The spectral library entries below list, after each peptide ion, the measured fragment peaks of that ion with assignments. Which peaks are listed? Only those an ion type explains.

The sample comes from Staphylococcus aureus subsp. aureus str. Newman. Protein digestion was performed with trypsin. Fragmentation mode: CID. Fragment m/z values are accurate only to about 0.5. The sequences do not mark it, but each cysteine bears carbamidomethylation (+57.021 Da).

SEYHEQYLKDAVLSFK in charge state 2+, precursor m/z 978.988
489.28 15 a4+
494.34 13 y4+
517.24 11 b4+
646.33 24 b5+
664.58 25 y6+
721.29 10 y12++
774.46 17 b6+
775.26 9 b6+ M+1
779.56 24 y7+
789.50 41 y13++
862.18 15 y14-H2O++
871.16 100 y14++
906.20 12 b15++
907.67 25 y8+
926.61 9 y15-H2O++
935.70 17 y15++
937.47 35 b7+
1020.84 14 y9+
1050.55 47 b8+
1178.54 10 b9+
1183.78 27 y10+
1293.79 23 y11-H2O+ or b10+
1311.95 21 y11+
1440.96 39 y12+
1463.74 25 b12+
1576.83 36 b13+
1577.93 12 y13+
1663.98 10 b14+
Certainty: secure

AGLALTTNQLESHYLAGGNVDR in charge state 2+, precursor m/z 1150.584
617.29 47 y6+
688.33 71 y7+
689.41 21 y7+ M+1
801.50 55 y8+
802.57 18 y8+ M+1
853.57 51 b9-NH3+
854.55 18 b9-NH3+ M+1
938.01 17 y17++
964.51 73 y9+
965.52 28 y9+ M+1
1030.28 25 y19++
1087.03 24 y20++
1101.70 55 y10+
1102.62 20 y10+ M+1
1188.70 100 y11+
1189.73 37 y11+ M+1
1317.75 75 y12+
1318.80 45 y12+ M+1
1336.71 31 b13+
1430.77 40 y13+
1431.71 39 y13+ M+1
1499.94 41 b14+
1500.87 35 b14+ M+1
1558.88 19 y14+
1612.91 39 b15+
1614.02 21 b15+ M+1
1672.94 35 y15+
1684.03 43 b16+
1685.06 23 b16+ M+1
1774.06 23 y16+
1874.98 23 y17+
1876.17 18 y17+ M+1
Certainty: secure

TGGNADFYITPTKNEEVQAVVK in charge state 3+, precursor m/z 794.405
401.34 5 b5+
643.51 6 y6+
646.32 5 b7-NH3+
671.57 52 y12++
722.08 55 y13++
755.43 6 y7-NH3+
772.56 9 y7+
778.61 23 y14++
809.39 7 b8-NH3+
860.28 44 y15++
933.77 61 y16++
939.59 7 b9+
991.27 100 y17++
1015.53 5 y9+
1026.85 62 y18++
1083.86 27 y19++
1112.37 47 y20++
1140.85 15 y21++
Certainty: secure

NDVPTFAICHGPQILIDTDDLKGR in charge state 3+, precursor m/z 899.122
329.14 4 b3+
473.47 2 y4+
588.48 2 y5+
771.20 2 y14++
790.04 39 y21+++
804.60 3 y7+
823.07 16 y22+++
832.86 3 b15++
839.79 4 y15++
919.71 8 y8+ or y16++
976.35 3 y17++
1011.91 5 y18++
1032.84 3 y9+
1085.45 4 y19++
1184.45 100 y21++
1234.06 5 y22++
Certainty: secure

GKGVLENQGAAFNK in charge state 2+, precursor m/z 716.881
408.21 28 y3+
455.38 22 b5+
479.34 37 y4+
584.46 22 b6+
607.34 46 y6+
681.41 14 b7-NH3+
688.46 18 y13++
708.16 96 prec-H2O++
826.53 23 b8+
849.46 67 y8+
850.48 24 y8+ M+1
954.49 40 b10+
978.55 78 y9+
979.57 34 y9+ M+1
1025.56 39 b11+
1026.69 16 b11+ M+1
1091.66 100 y10+
1092.61 54 y10+ M+1
1172.71 35 b12+
1247.70 49 y12+
1248.82 47 y12+ M+1
1286.80 12 b13+
Certainty: secure